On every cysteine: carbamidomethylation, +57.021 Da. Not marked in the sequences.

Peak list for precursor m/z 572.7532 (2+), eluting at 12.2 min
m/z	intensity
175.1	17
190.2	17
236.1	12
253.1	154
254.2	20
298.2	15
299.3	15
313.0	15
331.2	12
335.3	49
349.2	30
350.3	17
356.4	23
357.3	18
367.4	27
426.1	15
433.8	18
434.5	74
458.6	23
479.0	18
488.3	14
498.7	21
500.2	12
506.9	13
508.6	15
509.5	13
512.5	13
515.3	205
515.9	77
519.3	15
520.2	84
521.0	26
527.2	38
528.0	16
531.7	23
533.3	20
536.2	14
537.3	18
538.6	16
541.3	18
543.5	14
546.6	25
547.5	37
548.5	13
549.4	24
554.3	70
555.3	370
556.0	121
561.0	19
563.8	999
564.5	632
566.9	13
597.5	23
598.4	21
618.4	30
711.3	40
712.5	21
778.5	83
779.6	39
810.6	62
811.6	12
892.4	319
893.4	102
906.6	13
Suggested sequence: DHNCALVCR [99%]
Theoretical neutral mass: 1143.4913 Da; Precursor error: +0.4 ppm; Bond coverage: 7 of 8; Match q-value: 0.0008; Observed mass: 1143.492 Da
Assigned peaks:
253.1	b2
335.3	y2
349.2	b3-H2O
367.4	b3
434.5	y3
515.3	y8 2+
527.2	b4
528.0	b4 isotope
547.5	y4
548.5	y4 isotope
563.8	p-H2O 2+
618.4	y5
711.3	b6
778.5	y6
779.6	y6 isotope
810.6	b7
811.6	b7 isotope
892.4	y7
893.4	y7 isotope

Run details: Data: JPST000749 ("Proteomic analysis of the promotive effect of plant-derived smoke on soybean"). The sample: organism: Glycine max (soybean). Proteolytic enzyme: trypsin. These spectra were measured on LTQ Orbitrap. Fragment m/z values are accurate only to about 0.5.